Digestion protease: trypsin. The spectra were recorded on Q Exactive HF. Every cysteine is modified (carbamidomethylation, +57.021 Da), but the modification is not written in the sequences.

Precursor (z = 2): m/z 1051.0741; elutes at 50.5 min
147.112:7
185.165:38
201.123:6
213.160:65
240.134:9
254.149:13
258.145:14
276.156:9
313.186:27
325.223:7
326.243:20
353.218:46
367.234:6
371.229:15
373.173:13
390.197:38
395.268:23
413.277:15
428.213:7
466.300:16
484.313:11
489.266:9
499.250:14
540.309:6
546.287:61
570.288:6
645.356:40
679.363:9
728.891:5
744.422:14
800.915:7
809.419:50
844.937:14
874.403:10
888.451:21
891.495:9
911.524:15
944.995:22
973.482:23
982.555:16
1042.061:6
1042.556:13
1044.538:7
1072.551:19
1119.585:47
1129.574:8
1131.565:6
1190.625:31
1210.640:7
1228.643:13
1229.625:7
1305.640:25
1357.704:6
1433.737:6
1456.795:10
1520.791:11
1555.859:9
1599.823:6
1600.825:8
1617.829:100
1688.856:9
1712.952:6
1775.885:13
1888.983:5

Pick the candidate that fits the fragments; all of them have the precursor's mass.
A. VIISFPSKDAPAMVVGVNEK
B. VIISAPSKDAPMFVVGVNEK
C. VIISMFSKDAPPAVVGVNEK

The answer is B. b and y ions matched: 22 for A, 34 for B and 21 for C.

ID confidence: 0.99
Ion assignments: y(1) (147.112); a(2) (185.165); internal IS (201.123); b(2) (213.160); y(2)-H2O (258.145); y(2) (276.156); internal PSK (313.186); b(3) (326.243); y(3)-NH3 (373.173); y(3) (390.197); b(4)-H2O (395.268); b(4) (413.277); internal PSKD (428.213); b(5)-H2O (466.300); b(5) (484.313); y(4) (489.266); internal PSKDA (499.250); b(11)++ (540.309); y(5) (546.287); y(6) (645.356); b(13)++ (679.363); b(14)++ (728.891); y(7) (744.422); y(15)++ (809.419); y(16)++ (844.937); y(17)++ (888.451); y(8) (891.495); b(9) (911.524); y(18)++ (944.995); b(10) (982.555); precursor-H2O++ (1042.061); precursor-NH3++ (1042.556); y(10) (1119.585); y(11) (1190.625); b(12) (1210.640); y(12) (1305.640); b(13) (1357.704); y(13) (1433.737); b(14) (1456.795); y(14) (1520.791); b(15) (1555.859); y(15)-H2O (1599.823); y(15)-H2O 13C (1600.825); y(15) (1617.829); y(16) (1688.856); y(17) (1775.885); y(18) (1888.983)